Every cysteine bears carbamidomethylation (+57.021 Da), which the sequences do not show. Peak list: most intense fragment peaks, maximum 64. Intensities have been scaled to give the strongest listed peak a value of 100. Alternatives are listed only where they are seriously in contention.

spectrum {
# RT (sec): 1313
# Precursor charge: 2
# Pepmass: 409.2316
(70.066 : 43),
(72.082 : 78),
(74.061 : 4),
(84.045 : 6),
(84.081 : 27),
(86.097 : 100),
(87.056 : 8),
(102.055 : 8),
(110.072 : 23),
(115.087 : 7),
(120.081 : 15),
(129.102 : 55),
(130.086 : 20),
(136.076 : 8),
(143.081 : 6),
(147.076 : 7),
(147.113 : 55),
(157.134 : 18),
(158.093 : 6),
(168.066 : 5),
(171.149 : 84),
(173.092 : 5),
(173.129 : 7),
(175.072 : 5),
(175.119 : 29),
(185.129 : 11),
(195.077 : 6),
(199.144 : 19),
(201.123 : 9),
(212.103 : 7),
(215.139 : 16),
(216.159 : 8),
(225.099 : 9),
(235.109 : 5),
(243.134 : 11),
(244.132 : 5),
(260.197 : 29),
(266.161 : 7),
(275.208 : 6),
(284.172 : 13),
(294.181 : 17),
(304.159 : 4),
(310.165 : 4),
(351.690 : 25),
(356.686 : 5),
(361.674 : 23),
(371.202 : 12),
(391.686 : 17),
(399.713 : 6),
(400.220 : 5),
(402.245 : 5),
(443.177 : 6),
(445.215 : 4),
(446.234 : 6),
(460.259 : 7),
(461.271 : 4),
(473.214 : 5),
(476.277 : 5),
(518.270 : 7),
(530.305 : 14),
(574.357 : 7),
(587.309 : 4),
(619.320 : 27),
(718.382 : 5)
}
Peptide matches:
#1 VVTFSHK | 99%
Molecular formula: C38H60N10O10 | Calculated mass: 816.4494 Da | Mass error: -0.9 ppm | Matched intensity: 46% | Bond coverage: 6 of 6 | From protein: 50S ribosomal protein L28 (PRPL, D7G312) | Location: 66-72 | Measured neutral mass: 816.449 Da
Assignments:
  72.082 Imm-V
  74.061 Imm-T
  84.081 Imm-K-NH3
  110.072 Imm-H
  120.081 Imm-F
  129.102 y1-H2O
  130.086 y1-NH3
  147.113 y1
  171.149 a2
  199.144 b2
  266.161 y2-H2O
  284.172 y2
  310.165 y5^2
  371.202 y3
  400.220 prec-H2O^2
  473.214 internal TFSH
  518.270 y4
  619.320 y5
  718.382 y6

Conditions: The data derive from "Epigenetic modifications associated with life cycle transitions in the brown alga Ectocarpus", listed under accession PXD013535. Sample source (organism): Ectocarpus siliculosus. Conditions of this sample: strain: Ec32; material: histones from isolated nuclei; extract: acid-extracted histones, SDS-PAGE gel band, protease digest. Protein digestion was performed with trypsin. Fragmentation was carried out by HCD, with Q Exactive HF-X as the instrument.